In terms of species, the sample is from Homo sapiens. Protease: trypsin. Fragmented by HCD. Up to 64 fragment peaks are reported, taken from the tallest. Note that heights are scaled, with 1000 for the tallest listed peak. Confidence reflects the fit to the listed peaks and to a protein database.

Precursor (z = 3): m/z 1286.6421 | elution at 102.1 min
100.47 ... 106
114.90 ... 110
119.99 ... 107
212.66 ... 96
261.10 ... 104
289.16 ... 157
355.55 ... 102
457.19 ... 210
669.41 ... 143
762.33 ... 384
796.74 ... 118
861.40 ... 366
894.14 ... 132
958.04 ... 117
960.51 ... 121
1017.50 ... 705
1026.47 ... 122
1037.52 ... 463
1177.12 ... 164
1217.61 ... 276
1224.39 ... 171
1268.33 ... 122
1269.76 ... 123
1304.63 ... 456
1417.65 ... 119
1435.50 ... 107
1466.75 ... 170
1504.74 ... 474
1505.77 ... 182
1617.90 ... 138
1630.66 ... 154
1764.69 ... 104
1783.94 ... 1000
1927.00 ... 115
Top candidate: VNVTVRPGLAMALSGSTEPC[Carbamidomethyl]AQLSISSIGVVGTAEDNR selected as M+1 0.60; none of these 0.40
Observed mass: 3856.904 Da (M+1 peak)
Peak annotations:
100.47 ... 106 none
114.90 ... 110 none
119.99 ... 107 none
212.66 ... 96 none
261.10 ... 104 none
289.16 ... 157 y2
355.55 ... 102 none
457.19 ... 210 internal-PC[Carbamidomethyl]AQ
669.41 ... 143 b6
762.33 ... 384 y7
796.74 ... 118 none
861.40 ... 366 y8
894.14 ... 132 none
958.04 ... 117 none
960.51 ... 121 none
1017.50 ... 705 y10
1026.47 ... 122 none
1037.52 ... 463 y20^2+
1177.12 ... 164 b23^2+
1217.61 ... 276 y12
1224.39 ... 171 none
1268.33 ... 122 none
1269.76 ... 123 none
1304.63 ... 456 y13
1417.65 ... 119 none
1435.50 ... 107 none
1466.75 ... 170 none
1504.74 ... 474 y15
1505.77 ... 182 none
1617.90 ... 138 none
1630.66 ... 154 none
1764.69 ... 104 none
1783.94 ... 1000 b18
1927.00 ... 115 none